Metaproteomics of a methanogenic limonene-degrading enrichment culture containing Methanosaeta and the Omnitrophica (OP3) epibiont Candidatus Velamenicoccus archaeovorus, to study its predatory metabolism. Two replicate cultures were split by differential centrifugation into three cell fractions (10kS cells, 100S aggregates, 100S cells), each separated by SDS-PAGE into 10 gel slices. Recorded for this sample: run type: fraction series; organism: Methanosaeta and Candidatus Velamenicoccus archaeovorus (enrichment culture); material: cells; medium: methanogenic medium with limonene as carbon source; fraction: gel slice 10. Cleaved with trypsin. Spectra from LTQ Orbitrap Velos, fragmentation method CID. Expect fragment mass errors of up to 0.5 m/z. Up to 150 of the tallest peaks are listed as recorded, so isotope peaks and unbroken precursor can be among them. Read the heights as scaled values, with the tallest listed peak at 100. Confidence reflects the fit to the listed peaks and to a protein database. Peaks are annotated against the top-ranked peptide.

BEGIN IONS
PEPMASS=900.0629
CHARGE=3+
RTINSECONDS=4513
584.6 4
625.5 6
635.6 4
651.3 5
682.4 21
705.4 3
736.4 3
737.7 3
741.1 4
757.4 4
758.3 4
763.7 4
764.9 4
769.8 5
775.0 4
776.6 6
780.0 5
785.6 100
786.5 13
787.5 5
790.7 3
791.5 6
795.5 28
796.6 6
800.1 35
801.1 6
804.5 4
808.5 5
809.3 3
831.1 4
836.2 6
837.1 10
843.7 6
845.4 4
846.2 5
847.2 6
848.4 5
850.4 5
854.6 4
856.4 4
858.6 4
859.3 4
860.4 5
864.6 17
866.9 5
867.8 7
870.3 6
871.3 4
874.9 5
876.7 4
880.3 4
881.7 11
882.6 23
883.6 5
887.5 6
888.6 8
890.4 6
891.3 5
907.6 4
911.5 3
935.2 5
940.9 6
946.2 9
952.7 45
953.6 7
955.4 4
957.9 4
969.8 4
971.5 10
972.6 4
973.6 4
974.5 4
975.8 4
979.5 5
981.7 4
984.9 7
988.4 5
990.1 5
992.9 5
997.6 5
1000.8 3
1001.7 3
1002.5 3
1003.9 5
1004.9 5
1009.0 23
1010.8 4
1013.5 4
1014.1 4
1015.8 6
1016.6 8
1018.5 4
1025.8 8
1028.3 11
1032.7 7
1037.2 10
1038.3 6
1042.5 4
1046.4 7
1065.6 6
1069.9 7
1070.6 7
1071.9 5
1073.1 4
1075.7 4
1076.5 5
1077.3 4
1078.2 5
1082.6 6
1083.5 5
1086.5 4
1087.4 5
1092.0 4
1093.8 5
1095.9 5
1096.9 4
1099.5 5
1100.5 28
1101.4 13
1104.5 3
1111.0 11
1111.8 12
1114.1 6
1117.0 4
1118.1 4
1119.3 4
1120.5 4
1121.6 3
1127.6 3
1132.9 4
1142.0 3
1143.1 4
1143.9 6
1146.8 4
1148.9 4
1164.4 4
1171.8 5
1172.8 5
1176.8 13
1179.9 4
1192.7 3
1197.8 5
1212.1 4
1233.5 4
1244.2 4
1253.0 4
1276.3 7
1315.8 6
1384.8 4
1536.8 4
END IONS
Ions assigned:
| m/z | ion |
|---|---|
| 952.7 | b16++ |
| 800.1 | y14++ |
| 1100.5 | b9 |
| 795.5 | y7 |
| 1009.0 | b17++ |
| 682.4 | y6 |
| 864.6 | y15++ |
| 1101.4 | b9 isotope |
| 1176.8 | b20++ |
| 1111.0 | b19++ |
| 837.1 | b14-H2O++ |
| 971.5 | b8 |
| 946.2 | y16++ |
| 625.5 | y5 |
| 796.6 | y7 isotope |
| 1315.8 | y12 |
| 808.5 | b7 |
| 1171.8 | y10 |
| 972.6 | b8 isotope |
Match: VMADDFEYEPWGSYNVIGFMAEK 99%
Share of listed intensity explained: 28%; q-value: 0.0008; Precursor neutral mass: 2697.167 Da; Order not shown by the fragments: V1-E7, P10-W11, G12-S13, Y14-V16, A21-K23